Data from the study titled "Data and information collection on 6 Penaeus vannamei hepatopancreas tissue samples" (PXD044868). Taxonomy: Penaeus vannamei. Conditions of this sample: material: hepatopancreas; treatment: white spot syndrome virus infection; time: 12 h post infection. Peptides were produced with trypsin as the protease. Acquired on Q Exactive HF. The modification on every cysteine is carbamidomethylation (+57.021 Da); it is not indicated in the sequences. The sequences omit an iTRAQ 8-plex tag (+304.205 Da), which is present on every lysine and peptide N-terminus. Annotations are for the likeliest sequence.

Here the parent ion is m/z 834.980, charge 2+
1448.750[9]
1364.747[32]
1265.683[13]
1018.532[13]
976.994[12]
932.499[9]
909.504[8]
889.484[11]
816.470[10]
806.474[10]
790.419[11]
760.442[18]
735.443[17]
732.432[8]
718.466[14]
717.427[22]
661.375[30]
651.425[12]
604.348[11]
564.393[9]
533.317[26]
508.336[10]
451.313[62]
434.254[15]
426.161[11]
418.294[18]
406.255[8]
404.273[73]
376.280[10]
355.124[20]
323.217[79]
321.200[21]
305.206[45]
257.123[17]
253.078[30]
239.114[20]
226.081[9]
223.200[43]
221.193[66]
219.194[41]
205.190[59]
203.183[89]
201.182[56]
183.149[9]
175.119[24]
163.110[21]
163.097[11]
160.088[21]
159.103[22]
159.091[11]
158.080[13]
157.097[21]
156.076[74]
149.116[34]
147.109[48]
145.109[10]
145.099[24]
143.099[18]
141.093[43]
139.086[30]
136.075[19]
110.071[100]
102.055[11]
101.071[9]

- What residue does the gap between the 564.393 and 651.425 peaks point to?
  The spacing comes out at 87.032. That corresponds to serine (S), residue mass 87.032.

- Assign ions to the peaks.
  451.313 → y1
564.393 → y2
651.425 → y3
909.504 → y5
1265.683 → y8
404.273 → b1
533.317 → b2
661.375 → b3
760.442 → b4
889.484 → b5
1018.532 → b6
376.280 → a1
101.071 → Imm-Q
102.055 → Imm-E
305.206 → tag ion

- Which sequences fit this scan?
  VEQVEESLK [confident]

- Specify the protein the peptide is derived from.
  glycerophosphocholine cholinephosphodiesterase (C7M84_000039, A0A423TXM4), residues 275 to 283.